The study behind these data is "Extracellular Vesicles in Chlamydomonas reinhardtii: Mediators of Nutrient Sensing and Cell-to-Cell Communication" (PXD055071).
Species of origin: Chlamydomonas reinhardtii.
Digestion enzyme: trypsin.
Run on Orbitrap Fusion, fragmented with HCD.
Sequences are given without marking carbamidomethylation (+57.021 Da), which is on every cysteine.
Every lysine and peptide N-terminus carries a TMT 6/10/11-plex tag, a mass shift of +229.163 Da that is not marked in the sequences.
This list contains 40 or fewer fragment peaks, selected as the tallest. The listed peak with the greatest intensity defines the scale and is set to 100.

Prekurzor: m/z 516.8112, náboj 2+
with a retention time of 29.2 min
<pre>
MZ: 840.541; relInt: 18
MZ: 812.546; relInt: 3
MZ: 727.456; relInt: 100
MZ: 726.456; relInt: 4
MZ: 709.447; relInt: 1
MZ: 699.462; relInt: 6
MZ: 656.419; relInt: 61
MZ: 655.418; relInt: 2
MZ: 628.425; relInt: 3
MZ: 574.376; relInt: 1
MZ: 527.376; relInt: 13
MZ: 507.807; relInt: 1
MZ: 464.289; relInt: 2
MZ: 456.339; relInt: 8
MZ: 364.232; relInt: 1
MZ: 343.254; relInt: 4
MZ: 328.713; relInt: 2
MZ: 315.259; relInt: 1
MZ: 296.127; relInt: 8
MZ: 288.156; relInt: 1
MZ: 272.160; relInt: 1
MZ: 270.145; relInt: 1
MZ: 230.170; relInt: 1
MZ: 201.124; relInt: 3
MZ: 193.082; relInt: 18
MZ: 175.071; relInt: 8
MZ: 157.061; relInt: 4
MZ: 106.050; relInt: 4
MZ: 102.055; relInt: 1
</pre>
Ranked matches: {"LLAEALSS": "confident, 99%"}
Modified residues: only the fixed ones
Elemental formula: C43[13C]4H82N9[15N]O15
Mass error: +1.2 ppm
Explained intensity: 91%
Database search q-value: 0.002
Source protein: DJ-1/PfpI domain-containing protein (CHLRE_01g004900v5, A0A2K3E4Y8)
Stretches of unproven order: none
Annotation:
<pre>
MZ: 840.541; relInt: 18; annotation: b6+
MZ: 812.546; relInt: 3; annotation: a6+
MZ: 727.456; relInt: 100; annotation: b5+
MZ: 726.456; relInt: 4; annotation: ?
MZ: 709.447; relInt: 1; annotation: b5-H2O+
MZ: 699.462; relInt: 6; annotation: a5+
MZ: 656.419; relInt: 61; annotation: b4+
MZ: 655.418; relInt: 2; annotation: ?
MZ: 628.425; relInt: 3; annotation: a4+
MZ: 574.376; relInt: 1; annotation: ?
MZ: 527.376; relInt: 13; annotation: b3+
MZ: 507.807; relInt: 1; annotation: prec-H2O++
MZ: 464.289; relInt: 2; annotation: ?
MZ: 456.339; relInt: 8; annotation: b2+
MZ: 364.232; relInt: 1; annotation: ?
MZ: 343.254; relInt: 4; annotation: b1+
MZ: 328.713; relInt: 2; annotation: ?
MZ: 315.259; relInt: 1; annotation: a1+
MZ: 296.127; relInt: 8; annotation: ?
MZ: 288.156; relInt: 1; annotation: y3-H2O+
MZ: 272.160; relInt: 1; annotation: int(ALS)
MZ: 270.145; relInt: 1; annotation: ?
MZ: 230.170; relInt: 1; annotation: tag ion
MZ: 201.124; relInt: 3; annotation: int(LS)
MZ: 193.082; relInt: 18; annotation: y2+
MZ: 175.071; relInt: 8; annotation: y2-H2O+
MZ: 157.061; relInt: 4; annotation: ?
MZ: 106.050; relInt: 4; annotation: y1+
MZ: 102.055; relInt: 1; annotation: imm E
</pre>